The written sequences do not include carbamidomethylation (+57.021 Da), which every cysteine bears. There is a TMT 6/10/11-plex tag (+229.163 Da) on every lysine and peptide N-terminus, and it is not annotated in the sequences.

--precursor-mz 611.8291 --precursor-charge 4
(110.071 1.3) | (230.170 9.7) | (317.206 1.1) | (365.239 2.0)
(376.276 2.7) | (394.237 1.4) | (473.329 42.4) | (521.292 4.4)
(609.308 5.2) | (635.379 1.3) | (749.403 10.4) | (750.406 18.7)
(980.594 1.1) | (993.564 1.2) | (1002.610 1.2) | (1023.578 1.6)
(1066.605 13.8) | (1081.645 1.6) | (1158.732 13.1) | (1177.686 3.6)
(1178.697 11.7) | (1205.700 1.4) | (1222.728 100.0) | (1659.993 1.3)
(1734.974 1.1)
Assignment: TYDPSGDSTLPTCSKK
Posterior probability: 0.90
Calculated mass: 2443.2873 Da; Intensity explained: 13%; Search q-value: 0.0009; Protein match: Nucleolar protein 58 (NOP58, Q9Y2X3); Residues: 427-442; Protein's organism: Homo sapiens; Precursor neutral mass: 2443.287 Da; Stretches of unproven order: T1-D3, P4-L10, C13-K15
Peak identities:
(110.071 1.3) = n/a | (230.170 9.7) = tag ion | (317.206 1.1) = n/a | (365.239 2.0) = n/a
(376.276 2.7) = y1 | (394.237 1.4) = n/a | (473.329 42.4) = n/a | (521.292 4.4) = n/a
(609.308 5.2) = b3 | (635.379 1.3) = n/a | (749.403 10.4) = n/a | (750.406 18.7) = n/a
(980.594 1.1) = y4 | (993.564 1.2) = n/a | (1002.610 1.2) = n/a | (1023.578 1.6) = n/a
(1066.605 13.8) = n/a | (1081.645 1.6) = y5 | (1158.732 13.1) = n/a | (1177.686 3.6) = n/a
(1178.697 11.7) = y6 | (1205.700 1.4) = n/a | (1222.728 100.0) = n/a | (1659.993 1.3) = n/a
(1734.974 1.1) = n/a

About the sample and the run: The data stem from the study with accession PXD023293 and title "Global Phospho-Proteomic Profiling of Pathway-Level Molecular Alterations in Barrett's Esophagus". Biological source: Homo sapiens. The sample: material: esophageal biopsy; multiplexed: Barrett's esophagus, paired adjacent normal and non-Barrett's control biopsies. Proteins were cut into peptides with trypsin. Instrument used: Q Exactive HF-X. These are deconvoluted peaks, so an ion of higher charge, the precursor included, can appear at its 1+ m/z.